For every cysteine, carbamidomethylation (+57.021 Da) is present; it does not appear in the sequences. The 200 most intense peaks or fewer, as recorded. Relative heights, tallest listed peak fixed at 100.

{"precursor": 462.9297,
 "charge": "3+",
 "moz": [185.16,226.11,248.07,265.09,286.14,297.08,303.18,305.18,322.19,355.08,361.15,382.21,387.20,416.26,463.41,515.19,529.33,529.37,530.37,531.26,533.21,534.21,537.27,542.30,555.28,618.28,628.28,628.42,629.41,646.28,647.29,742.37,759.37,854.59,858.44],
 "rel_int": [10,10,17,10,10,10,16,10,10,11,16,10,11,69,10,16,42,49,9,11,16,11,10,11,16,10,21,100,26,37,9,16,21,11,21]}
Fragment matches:
mz,ion
286.14,b3
303.18,y2
361.15,int(LSC)
416.26,y3
515.19,b5-H2O
628.28,b6-H2O
628.42,y5
759.37,b7
854.59,y7
858.44,b8
Putative IDs:
* DGLSCLIVLLQR (0.99)
Modified residues: only the fixed ones
Formula: C60H107N17O18S
Theoretical neutral mass: 1385.7701 Da
Mass error: -2.0 ppm
Intensity explained: 43%
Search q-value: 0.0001
Protein: HEAT repeat-containing protein 1 (HEATR1, Q9H583)
Residues: 299-310
Organism: Homo sapiens
Observed mass: 1385.767 Da

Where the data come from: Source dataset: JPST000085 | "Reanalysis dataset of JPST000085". The specimen is from Homo sapiens. Recorded for this sample: strain: 585A1 induced pluripotent stem cell line; material: cells. Peptides were produced with trypsin as the protease. Instrument used: TripleTOF 5600.